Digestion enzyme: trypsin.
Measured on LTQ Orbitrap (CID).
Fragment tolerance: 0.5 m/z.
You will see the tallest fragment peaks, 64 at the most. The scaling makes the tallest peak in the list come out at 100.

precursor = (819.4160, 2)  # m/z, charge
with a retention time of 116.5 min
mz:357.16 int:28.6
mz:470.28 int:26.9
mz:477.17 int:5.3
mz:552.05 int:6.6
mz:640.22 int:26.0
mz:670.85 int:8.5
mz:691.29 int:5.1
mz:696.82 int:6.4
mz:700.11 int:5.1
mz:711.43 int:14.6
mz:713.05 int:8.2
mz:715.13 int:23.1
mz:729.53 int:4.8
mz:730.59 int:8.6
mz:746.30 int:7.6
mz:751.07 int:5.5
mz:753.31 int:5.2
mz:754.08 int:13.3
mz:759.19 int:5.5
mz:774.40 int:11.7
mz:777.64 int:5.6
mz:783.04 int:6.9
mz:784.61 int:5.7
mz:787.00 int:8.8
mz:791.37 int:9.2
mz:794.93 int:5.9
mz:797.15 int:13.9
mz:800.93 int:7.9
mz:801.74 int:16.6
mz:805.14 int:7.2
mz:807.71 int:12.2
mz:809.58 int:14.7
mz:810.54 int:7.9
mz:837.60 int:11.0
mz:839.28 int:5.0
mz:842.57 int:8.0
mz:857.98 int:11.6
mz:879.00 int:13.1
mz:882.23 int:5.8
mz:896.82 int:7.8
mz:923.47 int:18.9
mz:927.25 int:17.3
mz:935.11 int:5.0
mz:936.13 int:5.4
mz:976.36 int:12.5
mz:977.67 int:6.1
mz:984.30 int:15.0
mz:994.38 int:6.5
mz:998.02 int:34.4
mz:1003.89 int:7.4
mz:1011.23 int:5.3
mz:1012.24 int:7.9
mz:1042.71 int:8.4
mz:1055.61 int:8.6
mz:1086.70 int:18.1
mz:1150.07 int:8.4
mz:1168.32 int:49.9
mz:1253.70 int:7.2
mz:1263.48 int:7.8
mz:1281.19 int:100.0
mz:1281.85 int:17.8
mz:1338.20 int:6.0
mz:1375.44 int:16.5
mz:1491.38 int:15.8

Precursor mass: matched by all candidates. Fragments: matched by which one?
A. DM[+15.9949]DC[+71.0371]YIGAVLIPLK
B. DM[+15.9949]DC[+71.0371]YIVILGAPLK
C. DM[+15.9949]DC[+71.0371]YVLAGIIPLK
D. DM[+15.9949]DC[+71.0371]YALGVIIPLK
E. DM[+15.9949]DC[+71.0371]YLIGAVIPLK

C = DM[+15.9949]DC[+71.0371]YVLAGIIPLK.

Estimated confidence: 0.99
Fragment assignments: y3+ = 357.16, y4+ = 470.28, b4+ = 552.05, y6+ = 640.22, y7+ = 711.43, b5+ = 715.13, y9+ = 923.47, b7+ = 927.25, b8+ = 998.02, y10+ = 1086.70, b10+ = 1168.32, b11-H2O+ = 1263.48, b11+ = 1281.19, y12+ = 1375.44, b13+ = 1491.38